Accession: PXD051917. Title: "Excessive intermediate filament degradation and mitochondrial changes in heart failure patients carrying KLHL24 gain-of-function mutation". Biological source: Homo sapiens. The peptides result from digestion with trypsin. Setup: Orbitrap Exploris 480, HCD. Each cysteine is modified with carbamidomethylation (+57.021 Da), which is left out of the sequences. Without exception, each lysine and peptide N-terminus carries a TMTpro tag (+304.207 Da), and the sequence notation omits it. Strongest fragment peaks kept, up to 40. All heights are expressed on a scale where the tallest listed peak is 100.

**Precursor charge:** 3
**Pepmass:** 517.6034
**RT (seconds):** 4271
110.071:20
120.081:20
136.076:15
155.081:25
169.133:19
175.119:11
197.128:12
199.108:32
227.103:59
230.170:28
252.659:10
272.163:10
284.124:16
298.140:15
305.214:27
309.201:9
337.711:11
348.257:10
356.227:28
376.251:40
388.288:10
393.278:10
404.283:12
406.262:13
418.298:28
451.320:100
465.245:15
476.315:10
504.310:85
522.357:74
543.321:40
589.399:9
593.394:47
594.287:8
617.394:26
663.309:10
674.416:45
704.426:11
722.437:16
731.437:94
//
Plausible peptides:
1. CECAAGFK (fairly high, 90%)
Formula: C54[13C]14H109N13[15N]4O19S2
Calculated mass: 1549.7878 Da
Error: +0.4 ppm
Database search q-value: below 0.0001
Source protein: Fibrillin-2 (FBN2, P35556)
Species: Homo sapiens
Observed mass: 1549.788 Da
Residues whose order the peaks leave open: C3-F7
Assignments: F immonium = 120.081; whole tag = 305.214; y1 = 451.320; b1 = 465.245; b2 = 594.287
Likely co-fragmented peptide: AQLGGPEAAK (3+), giving b2 = 504.310; y2 = 522.357; y3 = 593.394; b3 = 617.394; b4 = 674.416; y4 = 722.437; b5 = 731.437